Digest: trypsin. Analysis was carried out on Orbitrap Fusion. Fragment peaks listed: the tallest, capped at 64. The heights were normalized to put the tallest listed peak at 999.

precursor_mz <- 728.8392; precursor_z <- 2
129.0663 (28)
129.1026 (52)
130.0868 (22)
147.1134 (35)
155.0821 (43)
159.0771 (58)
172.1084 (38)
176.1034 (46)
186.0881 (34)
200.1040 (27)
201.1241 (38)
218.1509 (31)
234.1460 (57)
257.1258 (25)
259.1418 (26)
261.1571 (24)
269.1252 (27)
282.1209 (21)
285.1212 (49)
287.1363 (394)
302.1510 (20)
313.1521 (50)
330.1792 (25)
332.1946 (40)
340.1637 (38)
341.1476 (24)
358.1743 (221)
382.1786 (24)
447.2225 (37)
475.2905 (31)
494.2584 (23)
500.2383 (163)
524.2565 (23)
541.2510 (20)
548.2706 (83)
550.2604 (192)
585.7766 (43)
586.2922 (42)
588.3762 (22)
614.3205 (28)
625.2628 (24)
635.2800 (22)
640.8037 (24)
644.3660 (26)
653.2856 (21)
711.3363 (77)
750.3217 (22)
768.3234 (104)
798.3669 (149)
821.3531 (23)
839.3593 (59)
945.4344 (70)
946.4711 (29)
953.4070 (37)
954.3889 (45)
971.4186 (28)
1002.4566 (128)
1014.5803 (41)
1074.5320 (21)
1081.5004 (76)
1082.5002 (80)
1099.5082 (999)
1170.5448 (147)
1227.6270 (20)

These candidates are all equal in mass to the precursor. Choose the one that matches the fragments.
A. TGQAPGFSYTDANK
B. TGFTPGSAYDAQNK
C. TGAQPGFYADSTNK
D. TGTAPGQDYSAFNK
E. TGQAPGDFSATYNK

A - TGQAPGFSYTDANK. Series b and y, matched ions: 16 for A, 3 for B, 9 for C, 3 for D and 11 for E.

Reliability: near certain, 99%
Matched peaks: y1-H2O 129.10 | y1-NH3 130.09 | y1 147.11 | int(PG) 155.08 | b2 159.08 | int(QA-CO) 172.11 | int(GQ) 186.09 | int(QA) 200.10 | int(GQA) 257.13 | a3 259.14 | y2 261.16 | b3-H2O 269.13 | b3 287.14 | int(PGF) 302.15 | a4 330.18 | y3 332.19 | b4-H2O 340.16 | b4-NH3 341.15 | b4 358.17 | y4 447.22 | y10-H2O(2+) 541.25 | y5 548.27 | y10(2+) 550.26 | y11(2+) 585.78 | y12-H2O(2+) 640.80 | y6 711.34 | y7 798.37 | y8 945.43 | y9 1002.46 | y10-H2O 1081.50 | y10-H2O 13C 1082.50 | y10 1099.51 | y11 1170.54